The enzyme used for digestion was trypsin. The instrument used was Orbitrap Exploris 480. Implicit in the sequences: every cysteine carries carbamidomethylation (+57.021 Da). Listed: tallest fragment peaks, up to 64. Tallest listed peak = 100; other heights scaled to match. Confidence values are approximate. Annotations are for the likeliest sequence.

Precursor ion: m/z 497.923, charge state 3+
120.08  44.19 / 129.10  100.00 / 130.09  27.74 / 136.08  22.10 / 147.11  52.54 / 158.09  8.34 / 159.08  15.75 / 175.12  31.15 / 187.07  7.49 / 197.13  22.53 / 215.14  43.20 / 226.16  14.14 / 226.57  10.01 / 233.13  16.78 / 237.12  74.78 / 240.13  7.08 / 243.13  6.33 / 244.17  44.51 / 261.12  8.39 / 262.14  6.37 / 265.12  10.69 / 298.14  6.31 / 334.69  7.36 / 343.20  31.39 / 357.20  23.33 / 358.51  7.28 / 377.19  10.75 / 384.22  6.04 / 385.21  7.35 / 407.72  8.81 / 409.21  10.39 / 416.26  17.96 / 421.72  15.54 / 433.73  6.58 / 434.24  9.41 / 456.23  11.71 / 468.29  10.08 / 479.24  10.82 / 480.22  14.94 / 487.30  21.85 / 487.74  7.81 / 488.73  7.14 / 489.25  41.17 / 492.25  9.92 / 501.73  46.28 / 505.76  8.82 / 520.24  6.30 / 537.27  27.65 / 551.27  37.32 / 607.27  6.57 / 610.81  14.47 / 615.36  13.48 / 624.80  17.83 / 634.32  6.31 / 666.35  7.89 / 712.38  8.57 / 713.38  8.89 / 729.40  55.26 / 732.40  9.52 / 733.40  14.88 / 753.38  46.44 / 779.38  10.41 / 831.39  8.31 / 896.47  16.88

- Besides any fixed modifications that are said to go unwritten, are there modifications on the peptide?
  Nope.

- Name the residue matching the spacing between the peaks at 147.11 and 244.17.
  The match is proline (P): gap 97.06, residue mass 97.05.

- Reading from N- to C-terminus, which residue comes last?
  Lysine [K].

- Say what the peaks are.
  y1 = 147.11, y2 = 244.17, y6 = 779.38, b6 = 713.38, b6²⁺ = 357.20, b7²⁺ = 421.72, b8²⁺ = 501.73, b9²⁺ = 551.27, b10²⁺ = 624.80, y1-H2O = 129.10, y1-NH3 = 130.09, y2-H2O = 226.16, precursor-NH3³⁺ = 492.25, Imm-F = 120.08

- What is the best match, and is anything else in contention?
  KRGFSHECVFPK
Conf.: very high
Likely co-fragmented peptide: TYNQAGIAR/2 at m/z 497.26, with y1 = 175.12, b2 = 265.12, y4 = 416.26, y5 = 487.30, y6 = 615.36, y7 = 729.40